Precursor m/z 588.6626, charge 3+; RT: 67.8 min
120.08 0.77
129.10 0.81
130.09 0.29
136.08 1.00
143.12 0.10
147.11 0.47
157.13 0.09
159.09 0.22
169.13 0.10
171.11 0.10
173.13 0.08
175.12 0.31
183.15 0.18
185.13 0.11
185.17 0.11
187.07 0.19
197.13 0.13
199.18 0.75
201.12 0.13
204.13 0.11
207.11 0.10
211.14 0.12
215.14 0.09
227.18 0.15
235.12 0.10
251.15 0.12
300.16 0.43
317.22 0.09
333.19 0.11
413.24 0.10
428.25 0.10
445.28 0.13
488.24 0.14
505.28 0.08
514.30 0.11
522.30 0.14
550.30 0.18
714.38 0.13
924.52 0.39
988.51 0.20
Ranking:
  IIGELIHPIAM(ox)DQGLK, probable, 90%
Modified residues: oxidation on M11
Molecular formula: C79H134N20O23S
Error: +0.5 ppm
Cleavages seen: 6 of 15
Protein match: Elongation factor Tu (tuf, Q73PN3)
Order taken from the database: G3-E4, L5-H7, P8-D12, G14-L15
Annotated peaks:
ion	m/z
y1-H2O	129.10
a2	199.18
y1	147.11
int(IGE)	300.16
y9-CH4SO	924.52
y1-NH3	130.09
y9	988.51
b2	227.18
y4	445.28
y7-CH4SO	714.38
y4-NH3	428.25
b4	413.24
y3	317.22

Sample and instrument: Sample from Treponema denticola ATCC 35405. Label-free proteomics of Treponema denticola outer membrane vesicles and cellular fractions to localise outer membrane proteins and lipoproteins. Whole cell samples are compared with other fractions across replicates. Conditions of this sample: strain: ATCC 35405. Protein cleavage by trypsin. Instrument of acquisition: Q Exactive.